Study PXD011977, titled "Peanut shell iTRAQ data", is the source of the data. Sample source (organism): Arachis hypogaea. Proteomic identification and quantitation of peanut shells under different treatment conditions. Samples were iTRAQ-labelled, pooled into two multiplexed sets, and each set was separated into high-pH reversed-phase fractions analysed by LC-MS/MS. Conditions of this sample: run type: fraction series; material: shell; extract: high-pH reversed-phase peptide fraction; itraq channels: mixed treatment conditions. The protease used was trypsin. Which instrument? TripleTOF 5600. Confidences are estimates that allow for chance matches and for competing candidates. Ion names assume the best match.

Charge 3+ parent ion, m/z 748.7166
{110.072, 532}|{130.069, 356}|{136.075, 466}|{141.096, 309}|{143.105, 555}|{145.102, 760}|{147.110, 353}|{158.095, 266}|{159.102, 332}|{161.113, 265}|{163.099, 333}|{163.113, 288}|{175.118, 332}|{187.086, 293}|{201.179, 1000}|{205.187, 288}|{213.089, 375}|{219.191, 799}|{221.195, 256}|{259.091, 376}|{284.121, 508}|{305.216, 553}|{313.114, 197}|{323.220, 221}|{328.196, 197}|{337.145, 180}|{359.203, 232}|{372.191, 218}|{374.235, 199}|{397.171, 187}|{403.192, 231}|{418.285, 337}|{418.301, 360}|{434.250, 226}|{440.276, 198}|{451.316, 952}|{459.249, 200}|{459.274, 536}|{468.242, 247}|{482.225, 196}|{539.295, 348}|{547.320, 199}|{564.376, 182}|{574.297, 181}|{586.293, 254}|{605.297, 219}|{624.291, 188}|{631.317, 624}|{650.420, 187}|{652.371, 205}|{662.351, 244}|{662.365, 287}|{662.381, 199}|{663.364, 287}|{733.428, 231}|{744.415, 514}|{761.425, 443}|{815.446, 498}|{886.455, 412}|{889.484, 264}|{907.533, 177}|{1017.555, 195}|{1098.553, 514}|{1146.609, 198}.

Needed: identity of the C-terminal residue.
Arginine, written R.

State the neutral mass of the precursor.
A neutral mass of 2243.128 Da follows from (m/z − 1.00728) × 3.

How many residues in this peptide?
Length: 20 residues.

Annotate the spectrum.
y1+ +R = 175.118; y5+ = 459.274; y6+ +N[Deamidated] = 574.297; y7+ +G = 631.317; y8+ +L = 744.415; y9+ +A = 815.446; y12+ +PDA = 1098.553; b1+ +[iTRAQ8plex]-L = 418.301; b3+ +ED = 662.365; b4+ +V = 761.425; b6+ +AG = 889.484; b7+ +Q = 1017.555; b8+ +E = 1146.609; y1-NH3+ = 158.095; y3-NH3+ = 328.196; y13-H2O++ = 605.297; whole tag = 305.216

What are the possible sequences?
[iTRAQ8plex]-LEDVAGQEPDAALGN[Deamidated]GGLGR
Posterior probability: 0.98
Alternatives: -

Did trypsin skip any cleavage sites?
Missed sites: 0.

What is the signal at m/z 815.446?
Peak at m/z 815.446, assigned y9+: the last 9 residues (ALGNGGLGR), charge 1+.

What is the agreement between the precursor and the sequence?
Calculation gives m/z 748.7185, hence an error of -2.5 ppm.